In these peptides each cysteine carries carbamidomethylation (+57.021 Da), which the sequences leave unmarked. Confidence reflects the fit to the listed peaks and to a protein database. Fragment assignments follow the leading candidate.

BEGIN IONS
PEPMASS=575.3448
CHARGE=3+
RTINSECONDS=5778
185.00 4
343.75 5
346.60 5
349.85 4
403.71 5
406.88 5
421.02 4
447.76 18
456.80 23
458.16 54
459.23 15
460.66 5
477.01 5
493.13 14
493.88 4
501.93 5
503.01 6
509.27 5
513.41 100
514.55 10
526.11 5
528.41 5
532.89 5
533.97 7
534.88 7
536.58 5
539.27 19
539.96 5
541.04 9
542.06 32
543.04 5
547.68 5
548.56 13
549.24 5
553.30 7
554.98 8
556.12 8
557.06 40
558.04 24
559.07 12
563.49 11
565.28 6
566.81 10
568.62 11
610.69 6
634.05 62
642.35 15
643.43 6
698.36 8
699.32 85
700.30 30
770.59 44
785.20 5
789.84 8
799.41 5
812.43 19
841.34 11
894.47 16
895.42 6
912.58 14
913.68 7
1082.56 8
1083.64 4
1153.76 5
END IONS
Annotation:
513.41: b10^2+
699.32: y7
634.05: b13^2+
458.16: y4
770.59: y15^2+
542.06: b11^2+
700.30: y7 isotope
456.80: b9^2+
812.43: y8
447.76: b9-18^2+
894.47: b9-18
642.35: y6
459.23: y4 isotope
912.58: b9
563.49: y11^2+
789.84: b16^2+
698.36: b7
1082.56: b11
913.68: b9 isotope
553.30: y5-18
895.42: b9-18 isotope
643.43: y6 isotope
532.89: b11-18^2+
799.41: b8
1153.76: b12
406.88: y8^2+
1083.64: b11 isotope
185.00: b2
Peptide call: AIVDSIVTLIGAIPDVK 99%
Modifications: none | Intensity explained: 67% | Backbone bonds with an ion: 10 of 16 | Neutral mass: 1723.013 Da

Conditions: Cleaved with trypsin. These are CID spectra. Fragments were measured at unit resolution, so match them within 0.5 m/z.